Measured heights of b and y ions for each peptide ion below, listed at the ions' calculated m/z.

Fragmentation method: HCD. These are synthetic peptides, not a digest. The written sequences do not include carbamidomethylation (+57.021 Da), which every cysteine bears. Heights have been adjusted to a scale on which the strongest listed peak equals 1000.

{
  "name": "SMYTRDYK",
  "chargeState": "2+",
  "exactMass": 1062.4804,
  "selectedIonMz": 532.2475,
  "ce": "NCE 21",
  "mzs": [147.113, 219.080, 310.176, 382.143, 423.211, 425.203, 483.191, 488.731, 639.292, 682.352, 754.319, 845.415, 917.382],
  "intensities": [62, 60, 846, 7, 89, 5, 4, 33, 5, 64, 1000, 198, 79],
  "ann": ["y1", "b2", "y2", "b3", "y6(2+)", "y3", "b4", "y7(2+)", "b5", "y5", "b6", "y6", "b7"]
}

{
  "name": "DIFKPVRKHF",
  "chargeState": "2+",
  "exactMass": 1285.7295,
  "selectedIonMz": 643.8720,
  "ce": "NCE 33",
  "mzs": [166.086, 229.118, 303.145, 376.187, 392.235, 431.240, 456.282, 529.817, 561.333, 587.341, 686.410, 783.462, 856.504, 911.557, 984.599, 1058.626],
  "intensities": [86, 193, 116, 35, 47, 16, 119, 116, 34, 24, 16, 1000, 18, 148, 66, 104],
  "ann": ["y1", "b2", "y2", "b3", "y6(2+)", "y3", "y7(2+)", "y8(2+)", "b9(2+)", "y4", "y5", "y6", "b7", "y7", "b8", "y8"]
}

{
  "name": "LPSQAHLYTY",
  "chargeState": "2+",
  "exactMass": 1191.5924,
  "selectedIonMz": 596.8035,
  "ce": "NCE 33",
  "mzs": [182.081, 211.144, 283.129, 317.669, 374.211, 384.190, 455.743, 497.272, 540.261, 634.331, 696.335, 747.415, 910.478, 982.463, 1011.526, 1079.516],
  "intensities": [1000, 129, 484, 207, 99, 60, 60, 123, 243, 619, 85, 221, 77, 220, 47, 120],
  "ann": ["y1", "b2", "y2", "b6(2+)", "b7(2+)", "y6(2+)", "b8(2+)", "b5", "y9(2+)", "b6", "y5", "b7", "b8", "y8", "b9", "y9"]
}

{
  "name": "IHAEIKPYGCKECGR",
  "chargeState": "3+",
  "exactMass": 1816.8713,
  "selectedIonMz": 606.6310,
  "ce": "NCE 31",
  "mzs": [175.119, 226.119, 232.140, 251.150, 322.187, 325.158, 392.171, 405.173, 433.684, 451.230, 515.216, 521.214, 563.742, 585.292, 627.790, 649.309, 684.332, 748.853, 784.371, 793.876, 809.339, 852.901, 952.525, 1029.424, 1126.477, 1254.572],
  "intensities": [32, 9, 15, 599, 100, 11, 44, 17, 34, 81, 38, 67, 242, 29, 166, 46, 141, 212, 1000, 21, 38, 52, 102, 42, 432, 25],
  "ann": ["y1", "b4(2+)", "y2", "b2", "b3", "y5(2+)", "y3", "y6(2+)", "y7(2+)", "b4", "y8(2+)", "y4", "y9(2+)", "b10(2+)", "y10(2+)", "y5", "y11(2+)", "y12(2+)", "y13(2+)", "b13(2+)", "y6", "y14(2+)", "b8", "y8", "y9", "y10"]
}